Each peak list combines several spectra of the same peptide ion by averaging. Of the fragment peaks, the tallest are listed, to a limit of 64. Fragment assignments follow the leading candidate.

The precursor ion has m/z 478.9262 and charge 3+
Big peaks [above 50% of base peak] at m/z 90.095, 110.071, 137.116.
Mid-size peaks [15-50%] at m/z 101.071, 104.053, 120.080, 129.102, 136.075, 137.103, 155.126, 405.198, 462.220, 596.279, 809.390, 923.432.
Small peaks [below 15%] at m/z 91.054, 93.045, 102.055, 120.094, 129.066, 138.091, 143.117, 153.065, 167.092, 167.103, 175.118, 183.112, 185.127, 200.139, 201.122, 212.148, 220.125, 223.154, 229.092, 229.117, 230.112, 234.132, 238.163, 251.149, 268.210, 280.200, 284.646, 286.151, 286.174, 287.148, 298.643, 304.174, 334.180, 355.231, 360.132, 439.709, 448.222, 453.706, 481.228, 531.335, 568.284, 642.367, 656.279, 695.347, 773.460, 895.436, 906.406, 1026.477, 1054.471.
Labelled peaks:
102.055  immonium E
104.053  immonium M
110.071  immonium H
136.075  immonium Y
137.116  y1-H2O
155.126  y1
201.122  internal EV-CO
229.092  internal NN
229.117  internal EV
268.210  y2
287.148  b2-NH3
298.643  b4^2
304.174  b2
360.132  internal NNM
405.198  b6^2
453.706  b7-NH3^2
462.220  b7^2
568.284  a4
596.279  b4
695.347  b5
809.390  b6
895.436  a7
906.406  b7-NH3
923.432  b7
1026.477  a8
1054.471  b8
Proposed sequence: HR[Label:13C(6)15N(4)]YEVNNMLLK[Label:13C(6)15N(2)] (99%)
Explained intensity: 54%
Cleavages seen: 8 of 10
Protein match: CTP synthase (pyrG, P0A7E5)
Stretches of unproven order: H1-R2, Y3-E4

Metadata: The sample is from Escherichia coli. How were the ions fragmented? By HCD.